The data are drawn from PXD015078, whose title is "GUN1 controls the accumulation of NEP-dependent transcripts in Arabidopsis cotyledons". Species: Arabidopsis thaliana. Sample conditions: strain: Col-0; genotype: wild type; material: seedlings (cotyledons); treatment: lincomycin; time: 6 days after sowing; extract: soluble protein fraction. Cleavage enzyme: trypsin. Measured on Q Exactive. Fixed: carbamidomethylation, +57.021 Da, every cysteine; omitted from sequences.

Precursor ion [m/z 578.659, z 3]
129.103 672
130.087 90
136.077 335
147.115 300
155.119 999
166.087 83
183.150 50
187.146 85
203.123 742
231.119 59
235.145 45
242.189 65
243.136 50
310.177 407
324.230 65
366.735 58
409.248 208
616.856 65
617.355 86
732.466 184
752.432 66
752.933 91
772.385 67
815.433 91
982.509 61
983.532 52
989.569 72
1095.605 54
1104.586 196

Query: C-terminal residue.
Lysine, K.

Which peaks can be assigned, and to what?
147.115 [y1]; 310.177 [y2]; 409.248 [y3]; 732.466 [y6]; 366.735 [y6++]; 989.569 [y8]; 1104.586 [y9]; 616.856 [y10++]; 752.432 [y13++]; 231.119 [b2]; 129.103 [y1-H2O]; 130.087 [y1-NH3]; 203.123 [a2]; 242.189 [LK internal]; 324.230 [PLI internal]; 136.077 [Imm-Y]; 617.355 [y10++ 13C]; 752.933 [y13++ 13C]

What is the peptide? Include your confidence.
* VMGTLKDQEPLIVYK | 99%